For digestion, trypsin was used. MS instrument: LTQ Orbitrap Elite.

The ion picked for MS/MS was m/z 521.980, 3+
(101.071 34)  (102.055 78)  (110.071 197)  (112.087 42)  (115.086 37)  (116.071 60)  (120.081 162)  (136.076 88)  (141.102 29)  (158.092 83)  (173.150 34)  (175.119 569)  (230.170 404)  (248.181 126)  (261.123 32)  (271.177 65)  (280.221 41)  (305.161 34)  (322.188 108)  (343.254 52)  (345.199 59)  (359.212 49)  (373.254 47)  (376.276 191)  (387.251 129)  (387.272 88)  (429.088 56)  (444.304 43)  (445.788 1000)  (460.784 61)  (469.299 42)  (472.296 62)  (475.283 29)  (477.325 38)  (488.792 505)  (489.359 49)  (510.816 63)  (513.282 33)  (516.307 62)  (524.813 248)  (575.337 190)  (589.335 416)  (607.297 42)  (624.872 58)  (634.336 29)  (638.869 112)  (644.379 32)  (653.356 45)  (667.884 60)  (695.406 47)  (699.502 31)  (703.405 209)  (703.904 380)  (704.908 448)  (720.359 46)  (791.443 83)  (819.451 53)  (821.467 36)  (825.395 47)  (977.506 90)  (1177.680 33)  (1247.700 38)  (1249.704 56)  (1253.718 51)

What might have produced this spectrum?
{"[+229.1629]-K[+229.1629]GEFQEVLR": "high, 99%"}

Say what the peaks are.
* 101.071 = imm. Q
* 102.055 = imm. E
* 112.087 = imm. R-NH3
* 120.081 = imm. F
* 158.092 = y1-NH3
* 175.119 = y1
* 230.170 = cleaved tag
* 271.177 = y2-NH3
* 387.251 = b3++
* 387.272 = y3
* 460.784 = b4++
* 516.307 = y4
* 524.813 = b5++
* 589.335 = b6++
* 638.869 = b7++
* 644.379 = y5
* 695.406 = b8++
* 791.443 = y6
* 977.506 = y8
* 1177.680 = b6

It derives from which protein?
Transducin beta-like protein 2 (Tbl2, A6J0E6), residues 259 to 267.

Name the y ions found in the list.
y1, y3, y4, y5, y6 and y8.